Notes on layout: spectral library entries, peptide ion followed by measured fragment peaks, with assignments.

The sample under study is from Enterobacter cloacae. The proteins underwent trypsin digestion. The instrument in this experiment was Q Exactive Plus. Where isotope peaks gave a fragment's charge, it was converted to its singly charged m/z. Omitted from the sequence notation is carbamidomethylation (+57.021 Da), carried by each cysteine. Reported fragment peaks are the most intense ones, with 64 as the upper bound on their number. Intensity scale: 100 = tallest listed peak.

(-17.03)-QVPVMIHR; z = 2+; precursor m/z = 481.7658
70.066	72	immonium P
70.672	2	?
72.082	18	immonium V
74.061	2	?
84.045	5	a(1)
84.081	8	?
86.097	42	immonium L/I
101.072	3	immonium Q
102.056	5	?
104.053	3	immonium M
110.072	10	immonium H
112.087	1	immonium R-NH3
120.081	22	?
127.087	2	?
129.103	10	?
130.065	2	?
130.087	3	?
136.076	8	?
147.113	5	?
156.077	1	?
157.134	10	?
159.092	4	?
169.134	67	internal VP-CO
170.060	3	?
175.119	23	y(1)
183.113	24	a(2)
185.129	3	?
197.129	28	internal VP
199.181	1	?
211.107	2	b(2)
217.137	3	?
234.145	3	?
249.160	2	?
252.146	2	?
277.153	2	?
278.655	2	y(4) 2+
284.172	2	?
295.152	3	y(2)-NH3
308.161	14	b(3)
312.179	23	y(2)
328.171	5	internal PVM
347.230	3	?
379.235	8	a(4)
407.230	18	b(4)
425.263	29	y(3)
470.238	1	?
538.273	2	b(5)
539.279	3	y(4)-NH3
541.275	3	?
556.303	100	y(4)
623.376	3	?
638.340	1	y(5)-NH3
655.371	40	y(5)
684.388	1	?
688.335	2	?
689.342	2	?
718.371	2	?
734.411	2	?
752.424	99	y(6)
781.407	2	?
801.422	2	?
802.422	2	?
962.527	4	precursor
998.546	2	?
P(correct): 99%